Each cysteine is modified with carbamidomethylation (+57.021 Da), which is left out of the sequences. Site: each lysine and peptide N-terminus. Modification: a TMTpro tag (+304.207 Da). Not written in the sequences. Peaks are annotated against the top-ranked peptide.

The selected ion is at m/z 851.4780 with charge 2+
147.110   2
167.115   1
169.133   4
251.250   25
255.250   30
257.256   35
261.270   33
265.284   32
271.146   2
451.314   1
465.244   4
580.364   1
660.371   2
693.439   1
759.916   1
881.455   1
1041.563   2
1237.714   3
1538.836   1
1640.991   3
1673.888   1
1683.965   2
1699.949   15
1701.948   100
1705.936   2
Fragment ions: 451.314 = y1+ | 465.244 = b1+ | 580.364 = y2+ | 693.439 = y3+ | 881.455 = b5+ | 1237.714 = y8+ | 1701.948 = precursor+
Matches:
  CPVGYQLEK (0.90)
Mods: only the fixed ones
Elemental formula: C64[13C]14H126N14[15N]4O21S
Calculated mass: 1700.9417 Da
Error: -0.1 ppm
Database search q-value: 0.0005

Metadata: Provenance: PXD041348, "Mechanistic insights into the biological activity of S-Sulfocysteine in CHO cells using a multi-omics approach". Derived from Cricetulus griseus. Conditions of this sample: run type: fraction series; strain: CHO-K1 GS; material: cells; extract: tryptic peptides, high pH reversed-phase fraction; fraction: fraction 3. The proteins were cleaved with trypsin. Note that the instrument was timsTOF Pro.